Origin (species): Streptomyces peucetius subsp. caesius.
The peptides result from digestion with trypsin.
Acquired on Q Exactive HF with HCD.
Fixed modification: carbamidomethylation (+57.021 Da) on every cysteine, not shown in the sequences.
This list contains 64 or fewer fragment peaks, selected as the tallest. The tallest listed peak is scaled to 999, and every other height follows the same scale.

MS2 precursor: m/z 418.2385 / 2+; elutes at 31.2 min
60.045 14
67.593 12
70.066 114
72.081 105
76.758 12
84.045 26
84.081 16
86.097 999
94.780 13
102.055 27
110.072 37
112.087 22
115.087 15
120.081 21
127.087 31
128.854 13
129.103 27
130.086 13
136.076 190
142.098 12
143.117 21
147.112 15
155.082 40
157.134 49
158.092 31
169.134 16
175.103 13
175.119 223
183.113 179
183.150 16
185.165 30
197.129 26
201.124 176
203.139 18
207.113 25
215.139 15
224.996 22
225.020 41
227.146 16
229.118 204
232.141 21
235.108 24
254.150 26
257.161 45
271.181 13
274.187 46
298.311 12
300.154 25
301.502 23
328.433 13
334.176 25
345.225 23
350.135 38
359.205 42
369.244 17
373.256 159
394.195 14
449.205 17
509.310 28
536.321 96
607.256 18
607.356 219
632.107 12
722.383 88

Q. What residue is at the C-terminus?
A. It is arginine (R).

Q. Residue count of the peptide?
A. Its length is 7 residues.

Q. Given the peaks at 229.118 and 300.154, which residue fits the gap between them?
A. The interval measures 71.036 and matches alanine (A), residue mass 71.037.

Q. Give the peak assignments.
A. 175.119 is y1 +R, 274.187 is y2 +V, 373.256 is y3 +V, 536.321 is y4 +Y, 607.356 is y5 +A, 722.383 is y6 +D, 229.118 is b2 +LD, 300.154 is b3 +A, 158.092 is y1-NH3, 257.161 is y2-NH3, 201.124 is a2, 207.113 is internal AY-CO, 235.108 is internal AY, 334.176 is internal AYV, 350.135 is internal DAY, 449.205 is internal DAYV, 72.081 is imm. V, 86.097 is imm. L/I, 112.087 is imm. R-NH3, 136.076 is imm. Y

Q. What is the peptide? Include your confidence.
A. LDAYVVR
Reliability: very strong

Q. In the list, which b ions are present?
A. b2 and b3.

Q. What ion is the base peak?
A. The peak at m/z 86.097 is assigned to imm. L/I, which represents the immonium ion of leucine or isoleucine.

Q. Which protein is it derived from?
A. CTP synthase (pyrG, A0ABY6I309), residues 257 to 263; it is shared, with other genes numbering 1.

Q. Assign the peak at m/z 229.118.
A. Assignment for m/z 229.118: b2, i.e. the first 2 residues (LD), charge 1+.